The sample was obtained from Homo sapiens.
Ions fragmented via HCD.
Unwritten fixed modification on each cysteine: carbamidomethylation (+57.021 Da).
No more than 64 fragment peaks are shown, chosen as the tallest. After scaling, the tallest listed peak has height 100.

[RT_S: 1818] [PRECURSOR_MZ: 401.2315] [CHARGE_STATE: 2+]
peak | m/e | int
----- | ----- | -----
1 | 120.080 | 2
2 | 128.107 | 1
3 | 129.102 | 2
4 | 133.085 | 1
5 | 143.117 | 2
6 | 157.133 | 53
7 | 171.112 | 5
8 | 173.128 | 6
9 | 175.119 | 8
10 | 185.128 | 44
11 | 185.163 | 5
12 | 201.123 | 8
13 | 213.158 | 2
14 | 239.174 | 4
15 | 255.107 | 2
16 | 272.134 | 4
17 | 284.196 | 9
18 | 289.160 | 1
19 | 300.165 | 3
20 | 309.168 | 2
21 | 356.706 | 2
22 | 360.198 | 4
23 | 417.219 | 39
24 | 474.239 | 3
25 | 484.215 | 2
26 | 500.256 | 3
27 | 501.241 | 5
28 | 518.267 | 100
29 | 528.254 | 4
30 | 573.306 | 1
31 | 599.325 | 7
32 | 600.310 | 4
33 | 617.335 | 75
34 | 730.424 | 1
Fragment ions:
175.119  y1 +R
289.160  y2 +N
360.198  y3 +A
417.219  y4 +G
518.267  y5 +T
617.335  y6 +V
309.168  y6^2+
730.424  y7 +L
185.128  b2 +AL
284.196  b3 +V
272.134  y2-NH3
500.256  y5-H2O
501.241  y5-NH3
599.325  y6-H2O
600.310  y6-NH3
300.165  y6-H2O^2+
356.706  y7-H2O^2+
157.133  a2
173.128  internal VT-CO
185.163  internal LV-CO
201.123  internal VT
213.158  internal LV
Call: ALVTGANR - confident, 99%
Mods: none
Monoisotopic mass: 800.4505 Da
Precursor error: -2.5 ppm
Intensity explained: 93%
Species: Homo sapiens
Order not shown by the fragments: none